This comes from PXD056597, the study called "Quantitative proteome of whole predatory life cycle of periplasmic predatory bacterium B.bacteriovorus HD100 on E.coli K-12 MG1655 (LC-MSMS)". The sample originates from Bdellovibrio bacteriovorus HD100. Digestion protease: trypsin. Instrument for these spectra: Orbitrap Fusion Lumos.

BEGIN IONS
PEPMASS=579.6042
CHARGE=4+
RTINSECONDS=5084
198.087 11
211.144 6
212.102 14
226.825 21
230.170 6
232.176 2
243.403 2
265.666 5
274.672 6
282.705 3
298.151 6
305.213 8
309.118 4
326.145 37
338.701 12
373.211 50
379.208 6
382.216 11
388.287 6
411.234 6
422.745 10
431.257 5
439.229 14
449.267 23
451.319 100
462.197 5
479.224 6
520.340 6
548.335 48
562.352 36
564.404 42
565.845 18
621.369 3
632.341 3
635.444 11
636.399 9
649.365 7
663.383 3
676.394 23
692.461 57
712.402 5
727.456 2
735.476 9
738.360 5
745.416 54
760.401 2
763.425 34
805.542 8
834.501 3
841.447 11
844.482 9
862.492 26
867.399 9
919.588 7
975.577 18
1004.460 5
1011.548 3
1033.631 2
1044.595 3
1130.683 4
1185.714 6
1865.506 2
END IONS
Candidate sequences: {"(tmtpro)-GSVQSVLPIPNNLGAIK(tmtpro)": 0.99}
PTMs: a TMTpro tag on the N-terminus and a TMTpro tag on K17
Molecular formula: C92[13C]14H181N23[15N]4O29
Share of listed intensity explained: 68%
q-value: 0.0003
From protein: Tail-specific protease (prc, Q6MP94)
Precursor neutral mass: 2314.388 Da
Order taken from the database: G1-S2, P8-I9
Interpreted peaks:
m/z 211.144: internal LP
m/z 212.102: internal PN
m/z 282.705: y2++
m/z 305.213: whole tag
m/z 326.145: internal PNN
m/z 431.257: b2-H2O
m/z 439.229: internal IPNN
m/z 449.267: b2
m/z 451.319: y1
m/z 520.340: a3
m/z 548.335: b3
m/z 564.404: y2
m/z 565.845: y8++
m/z 635.444: y3
m/z 649.365: internal PIPNNL
m/z 676.394: b4
m/z 692.461: y4
m/z 727.456: y11++
m/z 745.416: b5-H2O
m/z 763.425: b5
m/z 805.542: y5
m/z 834.501: a6
m/z 844.482: b6-H2O
m/z 862.492: b6
m/z 919.588: y6
m/z 975.577: b7
m/z 1033.631: y7
m/z 1130.683: y8
m/z 1185.714: b9